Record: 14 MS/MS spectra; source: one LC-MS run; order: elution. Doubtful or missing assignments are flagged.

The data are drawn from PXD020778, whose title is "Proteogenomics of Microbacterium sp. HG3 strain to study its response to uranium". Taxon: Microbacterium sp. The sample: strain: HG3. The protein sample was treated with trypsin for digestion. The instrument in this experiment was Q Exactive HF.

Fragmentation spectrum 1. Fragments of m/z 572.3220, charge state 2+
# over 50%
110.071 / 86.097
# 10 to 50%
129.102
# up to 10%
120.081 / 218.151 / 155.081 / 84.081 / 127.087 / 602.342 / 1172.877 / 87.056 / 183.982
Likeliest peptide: KEDAKKPEAK, 60%
Neutral mass: 1142.629 Da
Annotated peaks: 84.081 imm K-NH3; 129.102 y1-H2O; 218.151 y2

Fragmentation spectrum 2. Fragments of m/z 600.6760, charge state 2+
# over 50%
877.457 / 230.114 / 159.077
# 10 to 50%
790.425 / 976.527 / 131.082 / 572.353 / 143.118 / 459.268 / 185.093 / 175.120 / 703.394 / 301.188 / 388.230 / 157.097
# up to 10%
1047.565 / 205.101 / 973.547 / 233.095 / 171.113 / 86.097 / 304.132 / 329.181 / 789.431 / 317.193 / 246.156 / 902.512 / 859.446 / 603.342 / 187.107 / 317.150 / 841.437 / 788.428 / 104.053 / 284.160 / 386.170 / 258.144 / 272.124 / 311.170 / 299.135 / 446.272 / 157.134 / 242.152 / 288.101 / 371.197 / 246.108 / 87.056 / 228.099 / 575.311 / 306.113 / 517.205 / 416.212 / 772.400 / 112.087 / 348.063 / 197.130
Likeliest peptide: no reliable match
Neutral mass: 1199.337 Da

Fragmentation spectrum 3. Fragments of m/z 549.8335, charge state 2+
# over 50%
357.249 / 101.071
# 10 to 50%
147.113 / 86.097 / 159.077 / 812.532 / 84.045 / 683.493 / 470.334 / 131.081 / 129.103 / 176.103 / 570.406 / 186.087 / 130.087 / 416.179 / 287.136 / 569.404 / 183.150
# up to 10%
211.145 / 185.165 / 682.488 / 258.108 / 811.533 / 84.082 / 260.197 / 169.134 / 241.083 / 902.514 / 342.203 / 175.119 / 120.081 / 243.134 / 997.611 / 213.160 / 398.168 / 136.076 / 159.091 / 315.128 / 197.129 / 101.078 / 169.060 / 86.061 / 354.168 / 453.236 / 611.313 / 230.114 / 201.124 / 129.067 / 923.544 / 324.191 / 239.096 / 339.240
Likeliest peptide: unassigned
Neutral mass: 1097.652 Da
A peptide near this m/z would explain some peaks: TGQEIVIPLK [z=2] - 147.113 y1; 159.077 b2; 260.197 y2; 287.136 b3; 357.249 y3; 416.179 b4; 470.334 y4; 569.404 y5; 682.488 y6; 811.533 y7

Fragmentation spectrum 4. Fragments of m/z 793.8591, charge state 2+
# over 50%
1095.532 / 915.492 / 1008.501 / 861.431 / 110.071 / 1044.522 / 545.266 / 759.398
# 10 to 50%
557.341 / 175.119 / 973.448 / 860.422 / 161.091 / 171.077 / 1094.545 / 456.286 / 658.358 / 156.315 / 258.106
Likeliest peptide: unassigned
Neutral mass: 1585.704 Da

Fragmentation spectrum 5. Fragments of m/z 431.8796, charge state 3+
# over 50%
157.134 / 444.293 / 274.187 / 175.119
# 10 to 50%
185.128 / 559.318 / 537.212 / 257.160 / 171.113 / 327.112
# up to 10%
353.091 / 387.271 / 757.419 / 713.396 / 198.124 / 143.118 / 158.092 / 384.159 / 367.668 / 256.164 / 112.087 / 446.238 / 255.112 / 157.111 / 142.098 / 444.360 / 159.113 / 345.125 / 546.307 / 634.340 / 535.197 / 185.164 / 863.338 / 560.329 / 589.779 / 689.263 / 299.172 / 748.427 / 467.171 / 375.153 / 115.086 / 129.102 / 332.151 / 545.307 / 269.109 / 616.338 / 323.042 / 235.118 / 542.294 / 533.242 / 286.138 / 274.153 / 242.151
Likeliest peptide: unidentified
Neutral mass: 1292.617 Da

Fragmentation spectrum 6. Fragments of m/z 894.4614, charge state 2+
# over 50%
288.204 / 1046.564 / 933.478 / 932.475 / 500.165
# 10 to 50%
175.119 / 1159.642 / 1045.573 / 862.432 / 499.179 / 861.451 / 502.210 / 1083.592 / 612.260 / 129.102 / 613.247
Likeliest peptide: QTDGDIIIAGTSVNDIR, 90%
Modified residues: none
Precursor error: +1.2 ppm
Neutral mass: 1786.908 Da
Stretches of unproven order: Q1-I7, G10-D15
Annotated peaks: 175.119 y1; 288.204 y2; 499.179 b5-H2O; 500.165 b5-NH3; 612.260 b6-H2O; 613.247 b6-NH3; 861.451 y8; 932.475 y9; 933.478 y9 iso1; 1045.573 y10

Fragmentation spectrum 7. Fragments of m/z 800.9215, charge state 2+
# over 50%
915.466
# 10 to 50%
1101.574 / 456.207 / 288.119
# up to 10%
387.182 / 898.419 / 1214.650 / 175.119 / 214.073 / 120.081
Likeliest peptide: IASDLAM(ox)PVGSIGPTR, 60%
Neutral mass: 1599.828 Da
Annotated peaks: 175.119 y1; 387.182 b4; 1101.574 y11; 1214.650 y12

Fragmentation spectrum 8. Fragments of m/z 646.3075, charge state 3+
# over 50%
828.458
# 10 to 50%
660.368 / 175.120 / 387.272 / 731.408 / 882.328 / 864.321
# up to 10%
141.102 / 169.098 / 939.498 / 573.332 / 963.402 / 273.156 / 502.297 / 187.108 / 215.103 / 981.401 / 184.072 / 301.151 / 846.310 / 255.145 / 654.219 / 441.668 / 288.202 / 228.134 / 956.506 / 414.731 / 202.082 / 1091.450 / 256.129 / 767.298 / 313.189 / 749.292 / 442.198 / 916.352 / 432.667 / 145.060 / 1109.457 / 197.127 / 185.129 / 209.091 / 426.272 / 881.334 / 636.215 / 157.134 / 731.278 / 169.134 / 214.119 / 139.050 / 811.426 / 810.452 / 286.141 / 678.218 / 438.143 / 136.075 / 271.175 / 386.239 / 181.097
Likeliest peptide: unidentified
Neutral mass: 1935.901 Da

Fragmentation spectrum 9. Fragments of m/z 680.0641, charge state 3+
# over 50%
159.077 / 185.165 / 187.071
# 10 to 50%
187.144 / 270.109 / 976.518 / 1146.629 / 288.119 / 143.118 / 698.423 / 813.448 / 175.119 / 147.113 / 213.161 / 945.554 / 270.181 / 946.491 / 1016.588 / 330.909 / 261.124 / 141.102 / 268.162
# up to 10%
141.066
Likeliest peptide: no reliable match
Neutral mass: 2037.170 Da

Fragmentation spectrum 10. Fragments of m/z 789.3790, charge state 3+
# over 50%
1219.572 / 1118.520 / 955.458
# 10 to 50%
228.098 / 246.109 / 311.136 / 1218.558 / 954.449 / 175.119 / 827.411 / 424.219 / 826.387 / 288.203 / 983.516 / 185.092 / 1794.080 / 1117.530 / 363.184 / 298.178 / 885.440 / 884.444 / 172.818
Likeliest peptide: no peptide assigned
Neutral mass: 2365.115 Da

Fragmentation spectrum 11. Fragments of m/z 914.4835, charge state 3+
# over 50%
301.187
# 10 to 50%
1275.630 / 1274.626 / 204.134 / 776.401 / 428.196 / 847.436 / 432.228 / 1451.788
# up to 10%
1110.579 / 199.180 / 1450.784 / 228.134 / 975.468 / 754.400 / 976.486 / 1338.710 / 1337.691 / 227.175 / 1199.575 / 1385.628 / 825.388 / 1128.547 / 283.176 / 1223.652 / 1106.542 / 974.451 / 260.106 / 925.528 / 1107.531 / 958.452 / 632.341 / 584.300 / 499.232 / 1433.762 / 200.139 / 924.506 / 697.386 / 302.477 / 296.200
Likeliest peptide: unidentified
Neutral mass: 2740.429 Da

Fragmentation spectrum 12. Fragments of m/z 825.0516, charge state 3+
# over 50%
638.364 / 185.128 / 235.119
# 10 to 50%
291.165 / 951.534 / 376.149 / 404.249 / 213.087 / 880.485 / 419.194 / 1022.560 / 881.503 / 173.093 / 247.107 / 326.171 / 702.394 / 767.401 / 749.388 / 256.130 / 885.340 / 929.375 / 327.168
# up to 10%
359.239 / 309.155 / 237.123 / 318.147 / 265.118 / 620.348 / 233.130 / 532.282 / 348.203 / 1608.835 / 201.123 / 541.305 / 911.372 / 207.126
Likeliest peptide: no peptide assigned
Neutral mass: 2472.133 Da

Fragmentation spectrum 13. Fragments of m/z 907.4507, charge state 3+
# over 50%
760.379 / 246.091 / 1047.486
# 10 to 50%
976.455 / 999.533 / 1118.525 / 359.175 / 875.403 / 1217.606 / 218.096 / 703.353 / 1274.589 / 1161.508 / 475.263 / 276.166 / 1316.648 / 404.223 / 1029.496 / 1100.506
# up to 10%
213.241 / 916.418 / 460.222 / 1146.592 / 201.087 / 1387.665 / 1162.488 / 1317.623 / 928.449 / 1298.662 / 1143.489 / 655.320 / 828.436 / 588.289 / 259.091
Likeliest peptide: not identified
Neutral mass: 2719.330 Da

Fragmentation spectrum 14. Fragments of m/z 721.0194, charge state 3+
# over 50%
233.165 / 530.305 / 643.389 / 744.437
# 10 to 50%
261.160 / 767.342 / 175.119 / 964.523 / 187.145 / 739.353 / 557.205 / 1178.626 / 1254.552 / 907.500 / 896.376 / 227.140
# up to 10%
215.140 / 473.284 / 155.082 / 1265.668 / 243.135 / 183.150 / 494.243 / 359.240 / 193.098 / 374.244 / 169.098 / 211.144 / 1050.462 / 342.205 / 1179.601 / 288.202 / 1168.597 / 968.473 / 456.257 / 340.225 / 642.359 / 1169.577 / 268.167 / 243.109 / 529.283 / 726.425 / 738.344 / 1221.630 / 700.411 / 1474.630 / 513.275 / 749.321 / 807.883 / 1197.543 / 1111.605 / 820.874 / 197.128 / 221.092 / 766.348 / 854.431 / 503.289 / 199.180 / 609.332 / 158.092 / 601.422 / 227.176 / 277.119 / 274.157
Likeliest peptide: none found
Neutral mass: 2160.036 Da